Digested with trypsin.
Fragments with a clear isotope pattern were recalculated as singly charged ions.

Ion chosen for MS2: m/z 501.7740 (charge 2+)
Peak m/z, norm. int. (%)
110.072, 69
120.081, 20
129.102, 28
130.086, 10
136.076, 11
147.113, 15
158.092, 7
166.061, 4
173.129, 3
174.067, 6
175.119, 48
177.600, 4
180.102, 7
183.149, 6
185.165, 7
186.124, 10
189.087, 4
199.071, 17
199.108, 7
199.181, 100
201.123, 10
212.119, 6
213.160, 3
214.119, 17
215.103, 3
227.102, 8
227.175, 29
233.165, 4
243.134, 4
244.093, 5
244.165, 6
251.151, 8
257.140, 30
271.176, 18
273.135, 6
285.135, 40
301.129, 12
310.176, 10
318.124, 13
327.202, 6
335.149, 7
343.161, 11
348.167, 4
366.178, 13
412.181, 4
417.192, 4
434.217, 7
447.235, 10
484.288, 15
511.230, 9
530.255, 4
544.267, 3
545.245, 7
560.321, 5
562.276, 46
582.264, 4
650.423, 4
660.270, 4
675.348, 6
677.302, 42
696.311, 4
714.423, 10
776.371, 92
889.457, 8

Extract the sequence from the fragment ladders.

With m/z 501.7740 and charge 2+, the precursor has a neutral mass of 1001.533 Da.

y series | from C-terminus | start H2O + H+ (19.018):
y1 175.119: +156.101 = R
y2 335.149: +160.030 = C(+57.02)
y3 434.217: +99.068 = V
y4 562.276: +128.059 = Q
y5 677.302: +115.026 = D
y6 776.371: +99.069 = V
y7 889.457: +113.086 = L/I
Between the last y ion and the whole peptide (MH+): 113.08 = L/I

The spectrum is assigned to LIVDQVC[+57.0215]R, calculated mass 1001.533 Da. Note that the steps do not separate L from I.

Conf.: 0.99
Ion assignments: 199.181: a2, 776.371: y6, 175.119: y1, 562.276: y4, 677.302: y5, 227.175: b2, 318.124: y2-NH3, 343.161: int. VDQ, 889.457: y7, 335.149: y2, 185.165: int. IV-CO, 158.092: y1-NH3, 434.217: y3, 545.245: y4-NH3, 244.093: int. DQ, 660.270: y5-NH3, 417.192: y3-NH3, 544.267: y4-H2O, 215.103: int. VD, 213.160: int. IV